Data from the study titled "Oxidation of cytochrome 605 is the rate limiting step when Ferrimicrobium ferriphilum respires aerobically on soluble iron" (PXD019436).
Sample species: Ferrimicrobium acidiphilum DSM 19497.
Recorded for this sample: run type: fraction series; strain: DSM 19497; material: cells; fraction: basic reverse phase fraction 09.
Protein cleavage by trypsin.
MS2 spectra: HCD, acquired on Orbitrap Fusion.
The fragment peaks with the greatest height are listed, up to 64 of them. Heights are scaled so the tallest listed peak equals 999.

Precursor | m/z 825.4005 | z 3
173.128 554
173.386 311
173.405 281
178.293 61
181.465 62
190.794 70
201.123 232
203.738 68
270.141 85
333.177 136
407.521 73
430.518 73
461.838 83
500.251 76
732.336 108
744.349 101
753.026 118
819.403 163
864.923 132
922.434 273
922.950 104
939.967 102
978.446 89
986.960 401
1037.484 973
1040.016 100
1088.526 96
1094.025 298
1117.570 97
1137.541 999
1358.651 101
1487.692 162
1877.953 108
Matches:
1) SLSLTEDQIELQQWAHDFADK | almost certain
Mods: none
Theoretical neutral mass: 2473.1761 Da
Matched intensity: 72%
Species: Ferrimicrobium acidiphilum
Neutral mass: 2473.180 Da
Order not shown by the fragments: S1-L2, Q8-I9, L11-A15, H16-F18, A19-K21
Peak labels:
- 173.128: a2
- 201.123: b2
- 270.141: b3-H2O
- 333.177: y3
- 732.336: y6
- 744.349: y12^2
- 819.403: prec-H2O^3
- 864.923: y14^2
- 922.434: y15^2
- 978.446: y16-NH3^2
- 986.960: y16^2
- 1037.484: y17^2
- 1094.025: y18^2
- 1137.541: y19^2
- 1358.651: y11
- 1487.692: y12